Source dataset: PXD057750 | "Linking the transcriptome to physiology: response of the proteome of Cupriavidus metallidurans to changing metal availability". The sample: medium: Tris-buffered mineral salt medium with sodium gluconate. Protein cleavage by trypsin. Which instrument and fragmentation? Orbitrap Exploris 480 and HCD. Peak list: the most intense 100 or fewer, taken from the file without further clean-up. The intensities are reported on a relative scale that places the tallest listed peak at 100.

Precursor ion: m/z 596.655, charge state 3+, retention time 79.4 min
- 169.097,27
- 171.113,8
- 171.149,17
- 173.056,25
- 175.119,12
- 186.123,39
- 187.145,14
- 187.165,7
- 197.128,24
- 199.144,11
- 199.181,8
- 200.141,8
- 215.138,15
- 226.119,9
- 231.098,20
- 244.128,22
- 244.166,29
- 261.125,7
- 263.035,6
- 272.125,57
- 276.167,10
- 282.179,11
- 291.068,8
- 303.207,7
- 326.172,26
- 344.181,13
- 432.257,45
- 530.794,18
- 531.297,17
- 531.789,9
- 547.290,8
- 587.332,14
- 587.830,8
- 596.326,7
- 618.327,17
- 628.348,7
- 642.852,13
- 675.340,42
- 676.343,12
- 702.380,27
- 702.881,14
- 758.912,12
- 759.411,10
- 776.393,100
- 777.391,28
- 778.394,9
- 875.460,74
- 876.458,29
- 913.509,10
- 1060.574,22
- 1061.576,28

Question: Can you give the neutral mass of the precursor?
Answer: 1786.943 Da. Working: subtract the proton mass 1.00728 from the m/z, then multiply by 3.

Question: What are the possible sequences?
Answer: DGVLTEIK[Carbamidomethyl]VTGADGVTR
How sure: 90%

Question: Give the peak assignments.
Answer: 173.056 b2+, 175.119 y1+, 187.145 internal LT-CO, 197.128 internal LT-H2O, 215.138 internal LT, 231.098 internal TE, 244.128 a3+, 272.125 b3+, 276.167 y2+, 326.172 internal LTE-H2O, 344.181 internal LTE, 432.257 y4+, 530.794 y10++, 531.297 y10++ M+1, 547.290 y5+, 587.332 y11++, 587.830 y11++ M+1, 618.327 y6+, 642.852 y12-H2O++, 675.340 y7+, 676.343 y7+ M+1, 702.380 y13++, 702.881 y13++ M+1, 758.912 y14++, 759.411 y14++ M+1, 776.393 y8+, 777.391 y8+ M+1, 778.394 y8+ M+2, 875.460 y9+, 876.458 y9+ M+1, 913.509 b8+, 1060.574 y10+, 1061.576 y10+ M+1